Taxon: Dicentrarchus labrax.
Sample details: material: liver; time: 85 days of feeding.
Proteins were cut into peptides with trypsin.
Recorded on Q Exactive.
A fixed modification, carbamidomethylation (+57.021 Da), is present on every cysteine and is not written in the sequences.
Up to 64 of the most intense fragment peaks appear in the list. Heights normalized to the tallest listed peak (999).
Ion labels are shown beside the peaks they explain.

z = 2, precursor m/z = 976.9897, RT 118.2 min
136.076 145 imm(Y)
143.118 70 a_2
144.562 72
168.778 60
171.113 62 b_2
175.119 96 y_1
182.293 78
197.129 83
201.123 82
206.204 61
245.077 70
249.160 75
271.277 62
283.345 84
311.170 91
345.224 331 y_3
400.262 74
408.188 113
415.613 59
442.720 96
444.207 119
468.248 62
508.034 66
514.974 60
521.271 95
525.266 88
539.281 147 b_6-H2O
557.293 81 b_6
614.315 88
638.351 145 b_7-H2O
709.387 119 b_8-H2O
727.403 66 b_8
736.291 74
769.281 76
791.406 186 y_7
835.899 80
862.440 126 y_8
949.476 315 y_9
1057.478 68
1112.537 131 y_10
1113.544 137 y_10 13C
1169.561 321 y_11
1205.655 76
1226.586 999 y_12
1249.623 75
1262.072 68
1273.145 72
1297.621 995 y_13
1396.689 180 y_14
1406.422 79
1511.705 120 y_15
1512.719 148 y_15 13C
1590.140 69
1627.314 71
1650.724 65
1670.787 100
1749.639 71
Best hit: LGLGTDVAGGYSASMLDAVR 99%
Theoretical neutral mass: 1951.9673 Da
Cleavages seen: 12 of 19
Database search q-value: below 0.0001
From protein: Guanine deaminase (gda, A0A8P4KJT6)
Position in protein: 327-346
Protein's organism: Dicentrarchus labrax
Measured neutral mass: 1951.965 Da
Residues whose order the peaks leave open: L1-G2, L3-T5, S14-D17, A18-V19